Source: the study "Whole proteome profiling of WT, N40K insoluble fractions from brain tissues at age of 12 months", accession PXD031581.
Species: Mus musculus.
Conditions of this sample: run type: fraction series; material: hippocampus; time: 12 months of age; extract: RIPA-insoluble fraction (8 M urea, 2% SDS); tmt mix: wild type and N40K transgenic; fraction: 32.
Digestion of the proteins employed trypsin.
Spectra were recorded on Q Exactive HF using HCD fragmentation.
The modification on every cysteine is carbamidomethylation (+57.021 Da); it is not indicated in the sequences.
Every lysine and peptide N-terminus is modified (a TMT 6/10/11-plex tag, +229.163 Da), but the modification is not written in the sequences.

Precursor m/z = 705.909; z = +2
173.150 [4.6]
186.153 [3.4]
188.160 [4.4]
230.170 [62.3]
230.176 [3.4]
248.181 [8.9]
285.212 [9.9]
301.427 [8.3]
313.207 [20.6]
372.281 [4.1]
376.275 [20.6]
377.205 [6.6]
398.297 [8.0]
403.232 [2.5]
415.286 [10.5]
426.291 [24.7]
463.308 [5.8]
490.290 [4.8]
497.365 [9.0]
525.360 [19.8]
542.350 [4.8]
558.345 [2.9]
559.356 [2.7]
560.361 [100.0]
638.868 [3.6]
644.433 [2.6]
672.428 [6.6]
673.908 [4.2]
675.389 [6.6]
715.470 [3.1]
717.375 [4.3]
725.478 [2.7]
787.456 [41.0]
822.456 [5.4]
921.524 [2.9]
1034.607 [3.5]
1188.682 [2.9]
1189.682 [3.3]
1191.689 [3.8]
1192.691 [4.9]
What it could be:
* M[Oxidation]LVFDPSK 99%
Chemical formula: C59[13C]8H109N11[15N]2O17S
Backbone bonds with an ion: 7 of 7
From protein: Serine/threonine-protein kinase NLK (Nlk, O54949)
Taxon: Mus musculus
Peak annotations:
173.150 [4.6] unassigned
186.153 [3.4] unassigned
188.160 [4.4] unassigned
230.170 [62.3] cleaved tag
230.176 [3.4] unassigned
248.181 [8.9] unassigned
285.212 [9.9] unassigned
301.427 [8.3] unassigned
313.207 [20.6] unassigned
372.281 [4.1] unassigned
376.275 [20.6] y(1)
377.205 [6.6] b(1)
398.297 [8.0] unassigned
403.232 [2.5] unassigned
415.286 [10.5] unassigned
426.291 [24.7] b(2)-CH4SO
463.308 [5.8] y(2)
490.290 [4.8] b(2)
497.365 [9.0] unassigned
525.360 [19.8] b(3)-CH4SO
542.350 [4.8] y(3)-H2O
558.345 [2.9] unassigned
559.356 [2.7] unassigned
560.361 [100.0] y(3)
638.868 [3.6] unassigned
644.433 [2.6] unassigned
672.428 [6.6] b(4)-CH4SO
673.908 [4.2] p-CH4SO++
675.389 [6.6] y(4)
715.470 [3.1] unassigned
717.375 [4.3] unassigned
725.478 [2.7] unassigned
787.456 [41.0] b(5)-CH4SO
822.456 [5.4] y(5)
921.524 [2.9] y(6)
1034.607 [3.5] y(7)
1188.682 [2.9] unassigned
1189.682 [3.3] unassigned
1191.689 [3.8] unassigned
1192.691 [4.9] unassigned